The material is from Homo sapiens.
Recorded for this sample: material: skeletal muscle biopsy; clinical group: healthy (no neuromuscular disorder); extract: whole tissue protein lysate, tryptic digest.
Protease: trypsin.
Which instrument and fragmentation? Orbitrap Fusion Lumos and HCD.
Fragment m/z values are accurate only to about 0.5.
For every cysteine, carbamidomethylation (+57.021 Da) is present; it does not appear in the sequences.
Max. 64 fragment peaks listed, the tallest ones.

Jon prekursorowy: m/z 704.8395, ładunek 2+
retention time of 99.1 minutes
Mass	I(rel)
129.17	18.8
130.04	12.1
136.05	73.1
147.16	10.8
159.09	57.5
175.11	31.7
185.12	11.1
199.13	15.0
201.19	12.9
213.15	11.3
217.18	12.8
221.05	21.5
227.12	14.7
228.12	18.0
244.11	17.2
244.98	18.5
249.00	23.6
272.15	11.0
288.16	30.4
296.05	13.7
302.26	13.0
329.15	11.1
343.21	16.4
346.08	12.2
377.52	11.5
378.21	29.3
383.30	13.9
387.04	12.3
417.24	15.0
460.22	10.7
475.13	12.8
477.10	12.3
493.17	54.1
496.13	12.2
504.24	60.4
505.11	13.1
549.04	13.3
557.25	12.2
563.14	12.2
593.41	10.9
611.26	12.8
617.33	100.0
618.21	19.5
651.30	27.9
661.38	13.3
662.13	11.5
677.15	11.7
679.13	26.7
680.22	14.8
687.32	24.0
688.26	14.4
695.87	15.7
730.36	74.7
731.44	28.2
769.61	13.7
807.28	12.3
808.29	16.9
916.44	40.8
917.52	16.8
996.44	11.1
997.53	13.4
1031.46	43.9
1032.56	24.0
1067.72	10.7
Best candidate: (+27.99)-GYEDWLLSEIR [likely, 80%]
Observed mass: 1407.664 Da
Interpreted peaks:
175.11: y1
288.16: y2
417.24: y3
504.24: y4
617.33: y5
730.36: y6
916.44: y7
1031.46: y8
249.00: b2
378.21: b3
493.17: b4
679.13: b5
475.13: b4-H2O
221.05: a2
695.87: prec-H2O 2+
136.05: Y immonium
159.09: W immonium
505.11: y4 M+1
618.21: y5 M+1
680.22: b5 M+1
731.44: y6 M+1
917.52: y7 M+1
1032.56: y8 M+1